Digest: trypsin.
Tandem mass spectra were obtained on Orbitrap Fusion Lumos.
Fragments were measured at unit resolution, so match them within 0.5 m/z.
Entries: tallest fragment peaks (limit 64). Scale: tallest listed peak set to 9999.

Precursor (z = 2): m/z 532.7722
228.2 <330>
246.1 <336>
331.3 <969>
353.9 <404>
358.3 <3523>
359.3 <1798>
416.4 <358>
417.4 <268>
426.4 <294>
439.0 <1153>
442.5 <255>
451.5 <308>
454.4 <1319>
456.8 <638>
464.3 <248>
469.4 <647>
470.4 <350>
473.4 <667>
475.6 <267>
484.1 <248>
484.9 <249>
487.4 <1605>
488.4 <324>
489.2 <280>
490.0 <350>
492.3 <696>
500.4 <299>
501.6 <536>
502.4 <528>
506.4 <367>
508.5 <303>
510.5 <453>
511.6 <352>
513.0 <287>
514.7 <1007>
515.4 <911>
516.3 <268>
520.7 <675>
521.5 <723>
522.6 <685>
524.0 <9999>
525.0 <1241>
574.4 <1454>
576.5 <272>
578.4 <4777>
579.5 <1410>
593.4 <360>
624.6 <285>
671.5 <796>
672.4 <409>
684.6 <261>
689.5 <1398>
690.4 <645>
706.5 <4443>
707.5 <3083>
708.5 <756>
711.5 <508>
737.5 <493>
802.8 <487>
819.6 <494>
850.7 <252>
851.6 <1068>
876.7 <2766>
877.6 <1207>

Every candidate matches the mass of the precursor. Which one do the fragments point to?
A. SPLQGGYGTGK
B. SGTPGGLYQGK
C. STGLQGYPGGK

Final answer: C, STGLQGYPGGK. Number of matched b and y ions: 3 for A, 4 for B and 13 for C.

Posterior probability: 99%
Peak identities: 358.3 y4, 521.5 y5 +Y, 578.4 y6 +G, 706.5 y7 +Q, 819.6 y8 +L, 876.7 y9 +G, 439.0 y9 2+, 487.4 b5, 228.2 b3-H2O, 469.4 b5-H2O, 331.3 a4, 689.5 b7-H2O or y7-NH3, 524.0 p-H2O 2+, 488.4 b5 M+1, 579.5 y6 M+1, 877.6 y9 M+1